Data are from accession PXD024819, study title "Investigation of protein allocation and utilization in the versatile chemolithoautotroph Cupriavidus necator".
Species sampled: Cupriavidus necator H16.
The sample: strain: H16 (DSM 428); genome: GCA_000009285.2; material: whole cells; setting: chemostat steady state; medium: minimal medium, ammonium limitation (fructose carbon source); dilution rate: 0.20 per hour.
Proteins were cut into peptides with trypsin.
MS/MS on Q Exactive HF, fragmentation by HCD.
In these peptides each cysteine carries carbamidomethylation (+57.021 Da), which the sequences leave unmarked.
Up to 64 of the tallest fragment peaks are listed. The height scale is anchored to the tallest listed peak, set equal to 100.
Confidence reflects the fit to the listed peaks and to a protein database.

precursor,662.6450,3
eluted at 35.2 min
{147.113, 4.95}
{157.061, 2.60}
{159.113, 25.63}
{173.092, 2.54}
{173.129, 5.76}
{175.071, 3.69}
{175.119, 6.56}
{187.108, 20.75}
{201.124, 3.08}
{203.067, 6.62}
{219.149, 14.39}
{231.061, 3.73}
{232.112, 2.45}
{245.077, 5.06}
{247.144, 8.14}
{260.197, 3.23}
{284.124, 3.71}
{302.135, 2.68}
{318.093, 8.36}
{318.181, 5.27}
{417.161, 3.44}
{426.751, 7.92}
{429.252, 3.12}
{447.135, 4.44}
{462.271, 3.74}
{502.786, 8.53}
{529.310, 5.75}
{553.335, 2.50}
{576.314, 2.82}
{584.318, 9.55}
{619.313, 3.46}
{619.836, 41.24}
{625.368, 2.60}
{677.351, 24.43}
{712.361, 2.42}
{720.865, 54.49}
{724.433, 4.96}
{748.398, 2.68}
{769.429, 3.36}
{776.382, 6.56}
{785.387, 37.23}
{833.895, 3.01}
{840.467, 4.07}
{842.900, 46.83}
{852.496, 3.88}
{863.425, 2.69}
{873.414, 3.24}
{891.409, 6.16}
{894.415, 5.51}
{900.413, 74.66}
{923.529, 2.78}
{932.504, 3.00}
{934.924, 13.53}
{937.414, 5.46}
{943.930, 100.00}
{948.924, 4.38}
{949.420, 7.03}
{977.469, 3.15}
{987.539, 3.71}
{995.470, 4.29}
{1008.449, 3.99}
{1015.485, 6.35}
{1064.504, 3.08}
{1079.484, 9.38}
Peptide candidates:
1) VSDDESDAYFATRPLGSR: almost certain, 99%
Modified residues: none
Calculated monoisotopic mass: 1984.9126 Da
Error: +0.3 ppm
Cleavages seen: 12 of 17
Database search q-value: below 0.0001
Source protein: Pyridoxine/pyridoxamine 5'-phosphate oxidase (pdxH, Q0K7Z0)
Taxon: Cupriavidus necator
Measured neutral mass: 1984.913 Da
Peak annotations: 175.12 (y1); 529.31 (y5); 429.25 (y8++); 502.79 (y9++); 584.32 (y10++); 619.84 (y11++); 677.35 (y12++); 720.87 (y13++); 785.39 (y14++); 842.90 (y15++); 900.41 (y16++); 943.93 (y17++); 187.11 (b2); 302.14 (b3); 417.16 (b4); 769.43 (y7-NH3); 840.47 (y8-NH3); 987.54 (y9-NH3); 776.38 (y14-H2O++); 833.90 (y15-H2O++); 891.41 (y16-H2O++); 934.92 (y17-H2O++); 284.12 (b3-H2O); 159.11 (a2); 173.09 (internal AT); 175.07 (internal SD-CO); 203.07 (internal SD); 231.06 (internal DD); 245.08 (internal DE); 318.09 (internal SDD); 447.14 (internal SDDE)